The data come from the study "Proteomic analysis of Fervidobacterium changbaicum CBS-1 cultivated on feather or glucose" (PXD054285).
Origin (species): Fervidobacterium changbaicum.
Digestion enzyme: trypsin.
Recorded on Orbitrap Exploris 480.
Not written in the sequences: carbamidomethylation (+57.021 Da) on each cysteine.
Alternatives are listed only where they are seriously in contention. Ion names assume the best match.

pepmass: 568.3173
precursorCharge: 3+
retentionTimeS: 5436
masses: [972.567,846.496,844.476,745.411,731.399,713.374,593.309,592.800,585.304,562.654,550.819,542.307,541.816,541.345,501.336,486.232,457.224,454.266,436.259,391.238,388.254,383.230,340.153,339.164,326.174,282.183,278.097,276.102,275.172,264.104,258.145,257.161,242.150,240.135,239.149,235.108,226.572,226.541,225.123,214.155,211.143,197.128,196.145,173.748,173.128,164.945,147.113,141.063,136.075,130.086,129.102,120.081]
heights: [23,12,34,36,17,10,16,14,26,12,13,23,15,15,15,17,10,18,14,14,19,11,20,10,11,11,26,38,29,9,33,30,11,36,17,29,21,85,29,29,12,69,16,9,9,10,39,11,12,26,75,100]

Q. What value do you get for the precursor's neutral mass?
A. 1701.930 Da; that is (m/z − 1.00728) times 3.

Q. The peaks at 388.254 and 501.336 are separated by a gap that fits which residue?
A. A difference of 113.082 is observed; it matches leucine or isoleucine (L/I), residue mass 113.084.

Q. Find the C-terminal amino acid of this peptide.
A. K, that is, lysine.

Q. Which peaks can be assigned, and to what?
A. y1 147.113, y2 275.172, y3 388.254, y4 501.336, y6 745.411, y7 844.476, y8 972.567, y9²⁺ 550.819, y12²⁺ 731.399, b2 242.150, y1-H2O 129.102, y1-NH3 130.086, y2-H2O 257.161, y2-NH3 258.145, y9-H2O²⁺ 541.816, y9-NH3²⁺ 542.307, b2-NH3 225.123, b3-H2O 339.164, b3-NH3 340.153, b4-H2O 486.232, b5-H2O 585.304, b10-H2O²⁺ 592.800, a2 214.155, imm F 120.081

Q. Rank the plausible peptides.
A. QLDFVQKVEDIIQK [very strong, 99%]

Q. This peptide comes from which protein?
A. Rad50/SbcC-type AAA domain-containing protein (CBS1_10185, A0ABX5QUB2), residues 492 to 505.

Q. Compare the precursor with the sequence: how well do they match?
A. Calculation gives m/z 568.3173, hence an error of 0.0 ppm.